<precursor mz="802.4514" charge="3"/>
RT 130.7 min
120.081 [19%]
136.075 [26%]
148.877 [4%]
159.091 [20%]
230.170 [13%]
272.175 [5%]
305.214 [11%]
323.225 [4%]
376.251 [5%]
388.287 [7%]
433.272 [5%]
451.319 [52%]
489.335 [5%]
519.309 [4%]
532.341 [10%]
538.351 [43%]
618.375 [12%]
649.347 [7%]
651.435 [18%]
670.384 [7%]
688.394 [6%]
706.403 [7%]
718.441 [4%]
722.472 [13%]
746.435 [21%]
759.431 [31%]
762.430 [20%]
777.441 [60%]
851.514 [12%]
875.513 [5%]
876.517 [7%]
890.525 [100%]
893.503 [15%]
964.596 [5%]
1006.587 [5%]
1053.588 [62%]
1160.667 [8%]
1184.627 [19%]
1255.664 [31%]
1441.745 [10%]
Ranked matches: {"[+304.2071]-GAVSSALYMAWLEALSK[+304.2071]": 0.99}
Monoisotopic mass: 2404.3321 Da
Precursor error: +0.1 ppm
Explained intensity: 75%
Cleavages seen: 14 of 16
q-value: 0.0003
Protein: Solute carrier family 12 member 2 (Slc12a2, P55012)
Protein's organism: Mus musculus
Neutral mass: 2404.332 Da
Peak labels: imm(Y) at 136.08 | imm(W) at 159.09 | whole tag at 305.21 | b2+ at 433.27 | y1+ at 451.32 | b3+ at 532.34 | y2+ at 538.35 | y3+ at 651.44 | b5-H2O+ at 688.39 | b5+ at 706.40 | y4+ at 722.47 | b6-H2O+ at 759.43 | b6+ at 777.44 | y5+ at 851.51 | b7+ at 890.53 | y6+ at 964.60 | b8+ at 1053.59 | b9+ at 1184.63 | b10+ at 1255.66 | b11+ at 1441.75

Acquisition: Material from Mus musculus was analysed. Recorded for this sample: material: chondrocytes; extract: total protein (unenriched); fraction: 01. Protease used: trypsin. Acquisition instrument: Orbitrap Fusion Lumos.